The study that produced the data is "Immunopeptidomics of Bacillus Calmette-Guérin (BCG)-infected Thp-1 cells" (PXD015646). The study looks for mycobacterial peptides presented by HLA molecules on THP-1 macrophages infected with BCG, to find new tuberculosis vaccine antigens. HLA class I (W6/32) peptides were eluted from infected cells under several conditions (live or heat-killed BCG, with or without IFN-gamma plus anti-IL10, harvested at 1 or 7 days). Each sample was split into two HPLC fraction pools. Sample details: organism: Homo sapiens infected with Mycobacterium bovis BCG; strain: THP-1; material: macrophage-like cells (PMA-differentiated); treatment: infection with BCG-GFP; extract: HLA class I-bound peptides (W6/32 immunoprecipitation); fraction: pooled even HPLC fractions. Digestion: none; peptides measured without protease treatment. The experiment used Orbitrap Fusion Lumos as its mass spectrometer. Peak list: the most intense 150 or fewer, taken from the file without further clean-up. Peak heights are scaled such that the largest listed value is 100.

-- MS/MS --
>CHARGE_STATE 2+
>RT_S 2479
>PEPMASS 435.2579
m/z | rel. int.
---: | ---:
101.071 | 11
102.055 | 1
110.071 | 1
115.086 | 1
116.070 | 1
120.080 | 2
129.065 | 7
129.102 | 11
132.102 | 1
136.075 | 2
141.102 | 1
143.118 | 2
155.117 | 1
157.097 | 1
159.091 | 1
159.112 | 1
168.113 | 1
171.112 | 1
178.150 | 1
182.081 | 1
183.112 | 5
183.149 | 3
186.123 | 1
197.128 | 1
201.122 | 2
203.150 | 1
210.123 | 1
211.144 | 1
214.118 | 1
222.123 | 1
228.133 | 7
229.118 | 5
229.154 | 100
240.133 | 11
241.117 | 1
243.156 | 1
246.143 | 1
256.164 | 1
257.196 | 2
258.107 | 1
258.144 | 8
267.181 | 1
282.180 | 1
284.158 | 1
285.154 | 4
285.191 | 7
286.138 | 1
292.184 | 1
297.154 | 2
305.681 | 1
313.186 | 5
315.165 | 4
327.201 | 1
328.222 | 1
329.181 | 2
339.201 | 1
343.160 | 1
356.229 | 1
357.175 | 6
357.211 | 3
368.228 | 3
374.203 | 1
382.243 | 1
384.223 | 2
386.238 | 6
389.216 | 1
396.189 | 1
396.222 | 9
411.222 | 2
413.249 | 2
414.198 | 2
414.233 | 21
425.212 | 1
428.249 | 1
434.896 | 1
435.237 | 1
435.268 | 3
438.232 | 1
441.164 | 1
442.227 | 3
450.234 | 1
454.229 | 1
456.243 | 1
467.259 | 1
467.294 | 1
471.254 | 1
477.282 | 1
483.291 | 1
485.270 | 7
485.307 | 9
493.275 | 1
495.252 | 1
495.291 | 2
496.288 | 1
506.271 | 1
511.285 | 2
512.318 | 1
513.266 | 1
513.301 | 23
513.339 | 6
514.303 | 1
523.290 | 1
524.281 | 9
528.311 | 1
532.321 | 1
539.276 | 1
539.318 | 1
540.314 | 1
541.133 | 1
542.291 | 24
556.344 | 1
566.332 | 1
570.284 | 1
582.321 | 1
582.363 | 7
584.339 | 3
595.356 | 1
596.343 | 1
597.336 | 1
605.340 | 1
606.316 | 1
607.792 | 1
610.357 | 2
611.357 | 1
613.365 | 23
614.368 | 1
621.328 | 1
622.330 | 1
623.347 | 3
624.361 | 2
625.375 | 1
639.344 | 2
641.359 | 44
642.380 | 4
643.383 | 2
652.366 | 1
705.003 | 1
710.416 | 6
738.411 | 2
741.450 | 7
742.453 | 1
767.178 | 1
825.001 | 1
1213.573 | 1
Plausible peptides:
1. GAVEKGVPL, probability 99%
Precursor mass error: -0.7 ppm
Intensity explained: 70%
Bond coverage: 7 of 8
Protein match: Alpha-enolase (ENO1, P06733)
Observed mass: 868.501 Da
Peaks accounted for: 101.07 [a2], 102.06 [imm. E], 129.07 [b2], 129.10 [int(GV-CO)], 132.10 [y1], 143.12 [int(AV-CO)], 157.10 [int(GV)], 171.11 [int(AV)], 186.12 [int(KG)], 197.13 [int(VP)], 201.12 [int(VE-CO)], 210.12 [b3-H2O], 211.14 [y2-H2O], 228.13 [b3], 229.12 [int(VE)], 229.15 [y2], 240.13 [int(EK-H2O)], 258.14 [int(EK)], 285.19 [int(KGV)], 297.15 [int(EKG-H2O)], 315.17 [int(EKG)], 328.22 [y3], 329.18 [a4], 339.20 [int(VEK-H2O)], 357.18 [b4], 357.21 [int(VEK)], 382.24 [int(KGVP)], 414.23 [int(VEKG)], 428.25 [int(AVEK)], 467.26 [b5-H2O], 485.27 [b5], 513.34 [y5], 524.28 [b6-H2O], 542.29 [b6], 613.37 [a7], 614.37 [a7 M+1], 623.35 [b7-H2O], 641.36 [b7], 642.38 [y6], 643.38 [y6 M+1], 710.42 [a8], 738.41 [b8], 741.45 [y7], 742.45 [y7 M+1]